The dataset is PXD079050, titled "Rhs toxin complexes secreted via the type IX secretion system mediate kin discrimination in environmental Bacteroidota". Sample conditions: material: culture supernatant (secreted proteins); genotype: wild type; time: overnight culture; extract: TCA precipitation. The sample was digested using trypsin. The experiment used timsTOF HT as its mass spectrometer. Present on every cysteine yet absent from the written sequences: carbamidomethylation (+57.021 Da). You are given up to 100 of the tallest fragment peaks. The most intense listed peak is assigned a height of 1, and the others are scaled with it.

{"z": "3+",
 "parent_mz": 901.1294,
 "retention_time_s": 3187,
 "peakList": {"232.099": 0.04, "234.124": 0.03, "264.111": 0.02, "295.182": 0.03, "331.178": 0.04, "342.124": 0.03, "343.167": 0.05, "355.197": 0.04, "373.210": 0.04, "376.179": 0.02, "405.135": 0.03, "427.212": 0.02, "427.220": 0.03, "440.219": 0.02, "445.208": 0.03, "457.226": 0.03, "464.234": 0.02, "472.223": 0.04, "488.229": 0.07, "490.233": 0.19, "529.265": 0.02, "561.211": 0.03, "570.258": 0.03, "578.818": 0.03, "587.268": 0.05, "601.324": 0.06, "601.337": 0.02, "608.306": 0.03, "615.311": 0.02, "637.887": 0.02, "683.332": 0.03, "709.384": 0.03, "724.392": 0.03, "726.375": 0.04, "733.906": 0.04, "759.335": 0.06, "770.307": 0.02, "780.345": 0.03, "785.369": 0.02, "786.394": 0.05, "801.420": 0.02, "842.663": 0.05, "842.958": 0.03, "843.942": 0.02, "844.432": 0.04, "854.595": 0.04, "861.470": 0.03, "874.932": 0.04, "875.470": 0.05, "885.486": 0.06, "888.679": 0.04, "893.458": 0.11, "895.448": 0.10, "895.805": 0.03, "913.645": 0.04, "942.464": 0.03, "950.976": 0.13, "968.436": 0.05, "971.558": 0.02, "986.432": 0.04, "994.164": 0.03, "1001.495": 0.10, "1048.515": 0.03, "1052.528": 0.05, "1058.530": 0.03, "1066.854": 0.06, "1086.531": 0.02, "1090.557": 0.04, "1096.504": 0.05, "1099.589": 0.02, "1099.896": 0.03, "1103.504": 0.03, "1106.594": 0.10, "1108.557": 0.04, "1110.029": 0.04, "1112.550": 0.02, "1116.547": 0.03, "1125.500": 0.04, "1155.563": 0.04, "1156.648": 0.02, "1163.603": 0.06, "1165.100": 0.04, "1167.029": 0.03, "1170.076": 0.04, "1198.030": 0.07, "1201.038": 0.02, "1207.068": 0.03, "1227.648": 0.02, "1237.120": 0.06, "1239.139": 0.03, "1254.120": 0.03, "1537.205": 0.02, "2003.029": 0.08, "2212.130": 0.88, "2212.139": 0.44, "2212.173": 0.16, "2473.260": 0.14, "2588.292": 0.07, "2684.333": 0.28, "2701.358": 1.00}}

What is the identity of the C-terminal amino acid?
K, lysine.

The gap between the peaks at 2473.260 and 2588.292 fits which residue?
The observed gap, 115.032, agrees with the residue mass of aspartate (D), 115.027.

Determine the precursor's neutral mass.
2700.366 Da = 3 × (m/z − 1.00728).

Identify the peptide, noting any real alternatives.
{"LDFNPITDTLTNEAGEQIKLDEPK": 0.99}

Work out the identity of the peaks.
y3-H2O at 355.197 | y3 at 373.210 | b3 at 376.179 | int. PITD at 427.220 | b4-H2O at 472.223 | y4 at 488.229 | b4 at 490.233 | b5-NH3 at 570.258 | y10^2 at 578.818 | y5 at 601.324 | b6-NH3 at 683.332 | y14^2 at 786.394 | b7 at 801.420 | y15^2 at 842.958 | y16^2 at 893.458 | parent-NH3^3 at 895.448 | y17-NH3^2 at 942.464 | y17^2 at 950.976 | y18^2 at 1001.495 | y9 at 1099.589 | b10-H2O at 1112.550 | y21^2 at 1163.603 | b21^2 at 1165.100 | y11 at 1227.648 | y22^2 at 1237.120 | y20 at 2212.130 | y22 at 2473.260 | y23 at 2588.292 | parent at 2701.358

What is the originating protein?
Aconitate hydratase A (D1632_00970, A0A3M7LEP3), residues 480 to 503; it is shared, with other genes numbering 1.